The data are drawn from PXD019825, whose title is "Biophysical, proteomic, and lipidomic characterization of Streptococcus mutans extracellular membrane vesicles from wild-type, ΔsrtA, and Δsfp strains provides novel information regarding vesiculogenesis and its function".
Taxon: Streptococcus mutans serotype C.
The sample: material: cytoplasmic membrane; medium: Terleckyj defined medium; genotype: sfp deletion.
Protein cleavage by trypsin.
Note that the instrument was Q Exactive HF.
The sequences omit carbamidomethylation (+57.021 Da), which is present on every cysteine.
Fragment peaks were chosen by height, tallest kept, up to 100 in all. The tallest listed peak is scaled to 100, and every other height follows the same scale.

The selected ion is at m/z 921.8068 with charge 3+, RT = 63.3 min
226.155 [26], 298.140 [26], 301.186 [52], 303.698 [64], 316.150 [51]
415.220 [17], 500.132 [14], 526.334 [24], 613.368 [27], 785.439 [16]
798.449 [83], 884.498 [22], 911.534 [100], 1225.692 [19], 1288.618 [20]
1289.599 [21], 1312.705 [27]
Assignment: DSIVLKEVSSDDYSGGTVIGQSPKPGK [90%]
Monoisotopic mass: 2762.3974 Da
Mass error: +0.4 ppm
Share of listed intensity explained: 84%
Backbone bonds with an ion: 12 of 26
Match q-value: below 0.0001
Species: Streptococcus mutans
Residues the ladder does not order: D1-I3, L5-E7, S9-D12, G15-V18, G20-Q21, P23-K24, P25-K27
Peak assignments: 911.534 y9, 798.449 y8, 301.186 y3, 316.150 b3, 613.368 y6, 1312.705 y14, 298.140 b3-H2O, 226.155 int(PK), 526.334 y5, 884.498 b8, 1288.618 b12, 1225.692 y13, 415.220 b4, 785.439 b7